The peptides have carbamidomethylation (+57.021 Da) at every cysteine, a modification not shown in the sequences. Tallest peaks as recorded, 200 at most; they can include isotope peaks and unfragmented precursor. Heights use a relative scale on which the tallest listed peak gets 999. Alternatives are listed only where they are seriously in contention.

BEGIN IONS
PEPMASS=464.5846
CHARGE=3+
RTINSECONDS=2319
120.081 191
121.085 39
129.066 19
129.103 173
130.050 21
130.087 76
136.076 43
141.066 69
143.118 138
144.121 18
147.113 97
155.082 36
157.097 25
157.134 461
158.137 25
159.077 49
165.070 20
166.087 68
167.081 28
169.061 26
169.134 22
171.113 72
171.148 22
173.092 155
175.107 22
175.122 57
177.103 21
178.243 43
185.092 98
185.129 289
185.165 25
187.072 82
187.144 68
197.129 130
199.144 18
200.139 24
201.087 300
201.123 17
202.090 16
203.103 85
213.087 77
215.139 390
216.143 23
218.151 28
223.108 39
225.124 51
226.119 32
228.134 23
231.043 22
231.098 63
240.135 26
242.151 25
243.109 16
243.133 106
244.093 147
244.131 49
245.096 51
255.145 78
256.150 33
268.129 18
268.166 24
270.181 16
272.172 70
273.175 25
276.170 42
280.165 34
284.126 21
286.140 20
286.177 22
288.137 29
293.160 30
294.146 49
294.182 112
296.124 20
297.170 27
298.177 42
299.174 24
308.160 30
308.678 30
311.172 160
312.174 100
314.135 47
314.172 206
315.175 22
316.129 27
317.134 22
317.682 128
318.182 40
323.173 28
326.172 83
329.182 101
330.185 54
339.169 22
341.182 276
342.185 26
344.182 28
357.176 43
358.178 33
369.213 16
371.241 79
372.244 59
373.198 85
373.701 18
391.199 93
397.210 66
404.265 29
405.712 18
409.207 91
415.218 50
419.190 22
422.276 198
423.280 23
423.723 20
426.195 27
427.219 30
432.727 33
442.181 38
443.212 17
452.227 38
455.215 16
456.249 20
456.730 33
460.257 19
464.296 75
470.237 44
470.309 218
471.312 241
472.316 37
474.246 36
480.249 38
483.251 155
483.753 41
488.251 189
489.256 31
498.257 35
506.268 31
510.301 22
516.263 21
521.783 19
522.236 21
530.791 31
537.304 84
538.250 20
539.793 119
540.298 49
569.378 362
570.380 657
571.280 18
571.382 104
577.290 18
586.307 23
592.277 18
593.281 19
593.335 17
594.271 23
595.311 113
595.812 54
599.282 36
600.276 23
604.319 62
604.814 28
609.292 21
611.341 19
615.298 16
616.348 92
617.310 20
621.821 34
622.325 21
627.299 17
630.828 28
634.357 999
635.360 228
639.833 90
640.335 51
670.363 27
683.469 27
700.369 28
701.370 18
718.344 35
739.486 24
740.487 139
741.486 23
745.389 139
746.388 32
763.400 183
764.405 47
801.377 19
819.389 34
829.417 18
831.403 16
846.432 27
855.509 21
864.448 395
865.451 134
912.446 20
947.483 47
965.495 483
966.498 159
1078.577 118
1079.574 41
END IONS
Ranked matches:
- LAELTTEPDKFK (almost certain, 99%)
Modified residues: none; Formula: C63H102N14O21; Theoretical neutral mass: 1390.7344 Da; Share of listed intensity explained: 60%; Backbone bonds with an ion: 11 of 11; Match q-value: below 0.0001; Observed mass: 1390.732 Da; Order taken from the database: none
Peak identities: 120.081 -> imm(F); 121.085 -> imm(F) iso1; 129.103 -> y(1)-H2O; 130.087 -> y(1)-NH3; 147.113 -> y(1); 157.134 -> a(2); 158.137 -> a(2) iso1; 173.092 -> int AE-CO; 175.107 -> int TT-CO; 185.092 -> int PD-CO; 185.129 -> b(2); 187.144 -> int LT-CO; 197.129 -> int LT-H2O; 201.087 -> int AE; 202.090 -> int AE iso1; 203.103 -> int TT; 213.087 -> int PD; 215.139 -> int LT; 216.143 -> int LT iso1; 225.124 -> int EL-H2O; 231.098 -> int TE; 243.133 -> int EL; 244.131 -> int DK; 276.170 -> y(2)-H2O; 286.177 -> a(3); 294.182 -> y(2); 308.678 -> y(5)-H2O 2+; 314.172 -> b(3); 315.175 -> b(3) iso1; 317.682 -> y(5) 2+; 318.182 -> y(5) 2+ iso1; 326.172 -> int ELT-H2O; 341.182 -> int PDK; 342.185 -> int PDK iso1; 344.182 -> int ELT; 373.198 -> y(6)-H2O 2+; 373.701 -> y(6)-H2O 2+ iso1; 391.199 -> int DKF; 404.265 -> y(3)-H2O; 415.218 -> int AELT; 422.276 -> y(3); 423.280 -> y(3) iso1; 423.723 -> y(7)-H2O 2+; 432.727 -> y(7) 2+; 474.246 -> y(8)-H2O 2+; 483.251 -> y(8) 2+; 483.753 -> y(8) 2+ iso1; 488.251 -> int PDKF; 489.256 -> int PDKF iso1; 530.791 -> y(9)-H2O 2+; 537.304 -> y(4); 539.793 -> y(9) 2+; 540.298 -> y(9) 2+ iso1; 595.311 -> y(10)-H2O 2+; 595.812 -> y(10)-H2O 2+ iso1; 604.319 -> y(10) 2+; 611.341 -> b(6)-H2O; 616.348 -> y(5)-H2O; 630.828 -> y(11)-H2O 2+; 634.357 -> y(5); 635.360 -> y(5) iso1; 639.833 -> y(11) 2+; 640.335 -> y(11) 2+ iso1; 745.389 -> y(6)-H2O; 746.388 -> y(6)-H2O iso1; 763.400 -> y(6); 764.405 -> y(6) iso1; 846.432 -> y(7)-H2O; 864.448 -> y(7); 865.451 -> y(7) iso1; 947.483 -> y(8)-H2O; 965.495 -> y(8); 966.498 -> y(8) iso1; 1078.577 -> y(9); 1079.574 -> y(9) iso1
Likely co-fragmented peptide: ADGIVVVPR, 2+, precursor 463.28. Ions: 187.072 -> b(2); 244.093 -> b(3); 272.172 -> y(2); 357.176 -> b(4); 371.241 -> y(3); 456.249 -> b(5); 470.309 -> y(4); 569.378 -> y(5); 739.486 -> y(7)

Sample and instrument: The sample material stems from Moorella thermoacetica ATCC 39073. The proteins underwent trypsin digestion. The peptide ions were fragmented by HCD; the mass spectrometer was Orbitrap Fusion Lumos.